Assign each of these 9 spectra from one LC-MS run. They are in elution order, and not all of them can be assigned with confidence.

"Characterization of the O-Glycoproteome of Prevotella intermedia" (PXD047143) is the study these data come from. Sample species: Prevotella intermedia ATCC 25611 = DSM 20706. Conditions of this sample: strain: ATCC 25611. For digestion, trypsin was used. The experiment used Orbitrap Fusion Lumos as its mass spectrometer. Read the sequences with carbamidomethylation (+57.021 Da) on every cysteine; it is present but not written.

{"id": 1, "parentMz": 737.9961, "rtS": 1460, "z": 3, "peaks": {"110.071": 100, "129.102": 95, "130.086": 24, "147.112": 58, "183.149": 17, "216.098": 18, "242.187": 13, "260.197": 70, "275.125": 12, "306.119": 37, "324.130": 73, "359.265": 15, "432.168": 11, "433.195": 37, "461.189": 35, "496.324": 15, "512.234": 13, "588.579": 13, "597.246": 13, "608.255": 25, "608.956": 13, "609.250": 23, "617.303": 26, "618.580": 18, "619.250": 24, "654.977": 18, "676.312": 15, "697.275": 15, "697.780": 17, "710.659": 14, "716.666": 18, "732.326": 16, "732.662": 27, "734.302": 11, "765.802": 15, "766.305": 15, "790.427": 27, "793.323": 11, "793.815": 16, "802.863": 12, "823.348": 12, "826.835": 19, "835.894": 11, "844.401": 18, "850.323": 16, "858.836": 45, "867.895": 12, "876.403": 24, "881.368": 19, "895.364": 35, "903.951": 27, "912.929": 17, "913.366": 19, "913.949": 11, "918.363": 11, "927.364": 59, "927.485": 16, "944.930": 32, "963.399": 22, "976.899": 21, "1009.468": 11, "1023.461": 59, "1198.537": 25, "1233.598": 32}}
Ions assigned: 147.112: y1 +K, 260.197: y2 +I, 359.265: y3 +V, 496.324: y4 +H, 790.427: y6 +YM, 927.485: y7 +H, 802.863: y13(2+), 876.403: y14(2+) +F, 944.930: y15(2+) +H, 324.130: b3 +GEH, 461.189: b4 +H, 608.255: b5 +F, 823.348: b7 +SQ, 858.836: b14(2+), 927.364: b15(2+) +H, 976.899: b16(2+) +V, 129.102: y1-H2O, 130.086: y1-NH3, 242.187: y2-H2O, 844.401: y14-CH4SO(2+), 867.895: y14-NH3(2+), 912.929: y15-CH4SO(2+), 306.119: b3-H2O, 850.323: b14-NH3(2+), 918.363: b15-H2O(2+), 433.195: a4, 716.666: precursor-CH4SO(3+), 732.326: precursor-NH3(3+), 216.098: internal SQ, 275.125: internal HH, 432.168: internal HYM, 110.071: imm H, 732.662: precursor-NH3(3+) M+1
Possible sequences:
#1 GEHHFSQSM[Oxidation]NNHYMHVIK | 0.99
Mass error: -3.3 ppm | Cleavages seen: 10 of 17

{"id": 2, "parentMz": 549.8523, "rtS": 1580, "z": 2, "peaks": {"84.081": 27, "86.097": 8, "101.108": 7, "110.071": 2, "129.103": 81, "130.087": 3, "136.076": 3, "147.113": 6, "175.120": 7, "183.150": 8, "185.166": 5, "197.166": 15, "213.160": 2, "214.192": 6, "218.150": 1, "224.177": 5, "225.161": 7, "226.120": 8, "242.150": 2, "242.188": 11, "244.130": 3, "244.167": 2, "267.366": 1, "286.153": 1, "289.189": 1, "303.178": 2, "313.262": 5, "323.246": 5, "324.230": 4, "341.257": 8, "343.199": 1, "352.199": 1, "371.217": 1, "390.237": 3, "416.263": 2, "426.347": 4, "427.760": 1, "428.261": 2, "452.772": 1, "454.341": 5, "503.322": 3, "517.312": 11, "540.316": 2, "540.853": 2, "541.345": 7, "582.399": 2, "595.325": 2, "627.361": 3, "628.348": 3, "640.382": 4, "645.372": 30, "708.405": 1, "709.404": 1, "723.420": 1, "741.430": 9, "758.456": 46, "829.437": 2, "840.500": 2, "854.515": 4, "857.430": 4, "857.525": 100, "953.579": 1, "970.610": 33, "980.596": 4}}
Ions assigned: 175.120: y1 +R, 303.178: y2 +Q, 416.263: y3 +I, 517.312: y4 +T, 645.372: y5 +Q, 758.456: y6 +I, 857.525: y7 +V, 970.610: y8 +I, 242.188: b2 +KI, 341.257: b3 +V, 454.341: b4 +I, 582.399: b5 +Q, 286.153: y2-NH3, 627.361: y5-H2O, 628.348: y5-NH3, 741.430: y6-NH3, 371.217: y6-NH3(2+), 840.500: y7-NH3, 953.579: y8-NH3, 224.177: b2-H2O, 225.161: b2-NH3, 323.246: b3-H2O, 324.230: b3-NH3, 101.108: a1, 214.192: a2, 313.262: a3, 426.347: a4, 540.853: precursor-H2O(2+), 541.345: precursor-NH3(2+), 185.166: internal IV-CO, 213.160: internal IV, 242.150: internal IQ, 343.199: internal IQT, 84.081: imm K-NH3, 86.097: imm L/I
Possible sequences:
#1 KIVIQTIQR | 0.99
Mass error: -1.8 ppm | Cleavages seen: 8 of 8 | Protein match: Ribonuclease Y (rny, A0A2M8TSH2)
Likely co-fragmented peptide: GSVLTHITAAK (2+), giving 147.113: y1, 218.150: y2, 244.130: b3, 289.189: y3, 390.237: y4, 503.322: y5, 595.325: b6, 640.382: y6, 708.405: b7, 854.515: y8

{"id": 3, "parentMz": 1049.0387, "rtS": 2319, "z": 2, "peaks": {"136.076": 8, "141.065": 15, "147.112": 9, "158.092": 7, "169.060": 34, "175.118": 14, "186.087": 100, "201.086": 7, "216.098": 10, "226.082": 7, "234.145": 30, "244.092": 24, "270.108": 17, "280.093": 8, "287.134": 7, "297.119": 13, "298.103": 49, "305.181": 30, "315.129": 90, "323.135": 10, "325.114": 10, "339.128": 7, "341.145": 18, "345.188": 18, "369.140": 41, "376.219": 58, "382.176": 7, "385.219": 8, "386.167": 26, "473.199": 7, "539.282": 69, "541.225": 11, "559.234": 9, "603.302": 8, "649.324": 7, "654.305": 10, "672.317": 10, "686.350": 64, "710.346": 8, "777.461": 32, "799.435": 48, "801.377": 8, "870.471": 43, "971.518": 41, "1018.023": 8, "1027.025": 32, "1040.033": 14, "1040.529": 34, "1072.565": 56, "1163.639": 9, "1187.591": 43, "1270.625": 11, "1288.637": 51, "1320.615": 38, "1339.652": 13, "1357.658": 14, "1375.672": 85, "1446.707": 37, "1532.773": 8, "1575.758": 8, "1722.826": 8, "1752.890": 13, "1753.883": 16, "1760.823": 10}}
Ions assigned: 175.118: y1 +R, 777.461: y6, 1163.639: y10, 1752.890: y15, 345.188: b3 +TSR, 603.302: b11(2+), 1320.615: b12 +D, 710.346: b13(2+) +V, 1532.773: b14 +L, 158.092: y1-NH3, 385.219: y3-NH3, 1040.033: precursor-H2O(2+), 1040.529: precursor-NH3(2+), 136.076: imm Y, 1753.883: y15 M+1
Possible sequences:
#1 TSRPSYNQLGTDVLYINR | 0.90
Mass error: -1.1 ppm | Cleavages seen: 7 of 17

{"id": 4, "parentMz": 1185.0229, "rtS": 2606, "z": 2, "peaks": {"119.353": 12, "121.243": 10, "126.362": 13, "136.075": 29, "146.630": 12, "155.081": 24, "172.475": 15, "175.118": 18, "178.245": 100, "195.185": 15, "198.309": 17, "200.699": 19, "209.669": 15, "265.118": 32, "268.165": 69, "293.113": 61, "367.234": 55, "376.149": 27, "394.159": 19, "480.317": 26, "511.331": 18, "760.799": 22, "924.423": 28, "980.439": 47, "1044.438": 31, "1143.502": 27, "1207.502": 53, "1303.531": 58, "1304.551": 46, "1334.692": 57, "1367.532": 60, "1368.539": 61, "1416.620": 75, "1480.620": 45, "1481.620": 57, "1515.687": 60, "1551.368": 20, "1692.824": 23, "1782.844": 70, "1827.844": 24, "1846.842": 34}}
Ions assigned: 175.118: y1 +R, 1044.438: y9, 1207.502: y10 +Y, 1367.532: y11 +C, 1480.620: y12 +I, 1846.842: y16, 293.113: b2 +YE, 394.159: b3 +T, 980.439: y9-CH4SO, 1143.502: y10-CH4SO, 1303.531: y11-CH4SO, 1416.620: y12-CH4SO, 1515.687: y13-CH4SO, 1782.844: y16-CH4SO, 376.149: b3-H2O, 265.118: a2, 268.165: internal PGL, 367.234: internal PGLV, 480.317: internal PGLVI, 136.075: imm Y, 1368.539: y11 M+1, 1481.620: y12 M+1
Possible sequences:
#1 YETEPGLVICYGTM[Oxidation]YGNTER | 0.90
Mass error: -1.6 ppm | Cleavages seen: 8 of 19

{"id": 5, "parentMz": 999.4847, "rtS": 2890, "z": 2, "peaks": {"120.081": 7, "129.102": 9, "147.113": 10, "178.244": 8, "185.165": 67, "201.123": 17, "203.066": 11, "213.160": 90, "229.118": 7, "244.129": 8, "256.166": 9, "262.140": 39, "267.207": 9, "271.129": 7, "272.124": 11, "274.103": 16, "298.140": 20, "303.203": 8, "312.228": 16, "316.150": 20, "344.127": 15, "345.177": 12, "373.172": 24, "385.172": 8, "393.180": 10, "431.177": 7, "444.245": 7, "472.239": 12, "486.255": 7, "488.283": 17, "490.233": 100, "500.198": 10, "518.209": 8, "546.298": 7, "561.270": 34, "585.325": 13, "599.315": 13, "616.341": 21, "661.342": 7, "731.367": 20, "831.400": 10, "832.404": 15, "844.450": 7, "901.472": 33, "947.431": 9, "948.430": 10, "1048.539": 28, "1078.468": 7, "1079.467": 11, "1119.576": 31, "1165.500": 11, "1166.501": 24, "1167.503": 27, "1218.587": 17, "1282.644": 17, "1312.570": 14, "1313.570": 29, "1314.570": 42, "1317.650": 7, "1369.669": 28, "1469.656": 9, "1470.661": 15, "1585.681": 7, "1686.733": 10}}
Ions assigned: 546.298: y6, 444.245: y9(2+) +IEV, 1218.587: y12 +CNG, 1317.650: y13 +V, 256.166: b3 +ALA, 120.081: imm F
Possible sequences:
#1 ALAYDFVCNGIEVGGGSIR | 0.90
Mass error: -6.4 ppm | Cleavages seen: 5 of 18 | Protein match: Aspartate--tRNA ligase (aspS, A0A2D3NFK7)
Likely co-fragmented peptide: IVVTDGVFSMDGNVAPMDK (2+), giving 147.113: y1, 213.160: b2, 262.140: y2, 312.228: b3, 393.180: y3, 490.233: y4, 561.270: y5, 585.325: b6, 831.400: y8

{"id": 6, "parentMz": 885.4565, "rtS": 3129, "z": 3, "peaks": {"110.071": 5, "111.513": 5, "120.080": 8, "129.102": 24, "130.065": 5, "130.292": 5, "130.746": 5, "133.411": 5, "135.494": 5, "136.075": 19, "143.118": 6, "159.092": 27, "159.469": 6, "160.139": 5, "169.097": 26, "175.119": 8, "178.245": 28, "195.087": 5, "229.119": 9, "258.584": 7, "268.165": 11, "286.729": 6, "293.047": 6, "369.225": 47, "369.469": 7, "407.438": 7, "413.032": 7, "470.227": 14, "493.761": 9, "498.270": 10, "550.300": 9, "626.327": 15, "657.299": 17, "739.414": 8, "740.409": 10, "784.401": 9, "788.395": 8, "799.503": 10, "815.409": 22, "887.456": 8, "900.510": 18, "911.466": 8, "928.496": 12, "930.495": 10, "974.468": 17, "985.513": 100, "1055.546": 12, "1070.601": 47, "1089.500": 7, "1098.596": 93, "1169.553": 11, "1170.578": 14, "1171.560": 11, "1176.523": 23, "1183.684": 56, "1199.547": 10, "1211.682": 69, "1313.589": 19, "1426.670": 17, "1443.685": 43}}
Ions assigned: 788.395: y7, 974.468: y8 +W, 1089.500: y9 +D, 1176.523: y10 +S, 1443.685: y13 +PAV, 815.409: b7, 928.496: b8 +L, 985.513: b9 +G, 1098.596: b10 +I, 1211.682: b11 +I, 229.119: y2-NH3, 1426.670: y13-NH3, 911.466: b8-NH3, 1070.601: a10, 1183.684: a11, 169.097: internal PA, 268.165: internal PAV, 470.227: internal PAVSD, 159.092: imm W
Possible sequences:
#1 MREEIVGLGIIPAVSDWKNDNANL | 0.90
Mass error: -2.2 ppm | Cleavages seen: 9 of 23 | Protein match: Malate dehydrogenase (CTM46_00635, A0A0H5B2W5)
Likely co-fragmented peptide: WTDKVM[Oxidation]ELM[Oxidation]DTVDEWIQEPPR (3+), giving 175.119: y1, 369.225: y3, 498.270: y4, 626.327: y5, 739.414: y6, 1169.553: y9

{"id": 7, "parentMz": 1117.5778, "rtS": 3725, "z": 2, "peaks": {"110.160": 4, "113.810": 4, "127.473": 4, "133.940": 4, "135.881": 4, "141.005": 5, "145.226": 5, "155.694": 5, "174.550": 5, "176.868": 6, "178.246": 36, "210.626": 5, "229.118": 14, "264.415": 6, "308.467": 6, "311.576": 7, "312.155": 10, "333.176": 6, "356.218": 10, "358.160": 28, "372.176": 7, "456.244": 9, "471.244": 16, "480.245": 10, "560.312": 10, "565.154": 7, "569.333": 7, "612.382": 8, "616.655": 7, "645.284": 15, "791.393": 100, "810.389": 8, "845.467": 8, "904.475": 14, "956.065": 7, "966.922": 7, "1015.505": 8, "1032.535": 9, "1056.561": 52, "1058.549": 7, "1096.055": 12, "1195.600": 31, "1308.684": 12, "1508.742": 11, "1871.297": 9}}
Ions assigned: 333.176: y3 +ADK, 480.245: y4 +F, 229.118: b2 +VE, 358.160: b3 +E, 471.244: b4 +I, 810.389: b7-NH3
Possible sequences:
#1 VEEIIENIIYQIPAEFADK | 0.90
Mass error: -4.8 ppm | Cleavages seen: 5 of 18 | Protein match: Cell division protein FtsA (ftsA, A0A2M8TW97)

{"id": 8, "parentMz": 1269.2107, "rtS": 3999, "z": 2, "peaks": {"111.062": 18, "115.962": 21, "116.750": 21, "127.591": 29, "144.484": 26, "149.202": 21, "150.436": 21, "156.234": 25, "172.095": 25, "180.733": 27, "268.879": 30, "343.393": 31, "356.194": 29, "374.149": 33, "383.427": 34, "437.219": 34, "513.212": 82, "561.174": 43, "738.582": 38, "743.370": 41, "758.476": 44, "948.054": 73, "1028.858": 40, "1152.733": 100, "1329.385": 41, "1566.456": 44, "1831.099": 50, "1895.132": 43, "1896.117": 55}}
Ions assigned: 758.476: y8, 1152.733: y12, 948.054: y20(2+), 374.149: b4, 1831.099: y20-CH4SO, 513.212: b6-NH3
Possible sequences:
#1 NAMGVGIPGTGM[Oxidation]IGLPIAISLGALIGK | 0.60
#2 something unlisted | 0.40

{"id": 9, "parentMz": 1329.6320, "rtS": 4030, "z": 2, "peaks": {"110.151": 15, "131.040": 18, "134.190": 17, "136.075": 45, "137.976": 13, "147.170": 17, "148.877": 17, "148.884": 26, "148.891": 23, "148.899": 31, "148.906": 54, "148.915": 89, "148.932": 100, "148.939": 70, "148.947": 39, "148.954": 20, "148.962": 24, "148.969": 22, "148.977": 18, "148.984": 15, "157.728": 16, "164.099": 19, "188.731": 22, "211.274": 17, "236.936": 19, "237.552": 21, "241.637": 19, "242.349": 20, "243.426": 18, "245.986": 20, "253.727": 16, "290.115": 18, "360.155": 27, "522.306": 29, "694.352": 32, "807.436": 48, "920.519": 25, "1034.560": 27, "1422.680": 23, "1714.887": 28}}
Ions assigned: 522.306: y4, 694.352: y6 +GD, 807.436: y7 +L, 920.519: y8 +I, 1034.560: y9 +N, 136.075: imm Y
Possible sequences:
#1 GIYSTPFDAFTNYM[Oxidation]NILGDFISR | 0.60
#2 something unlisted | 0.40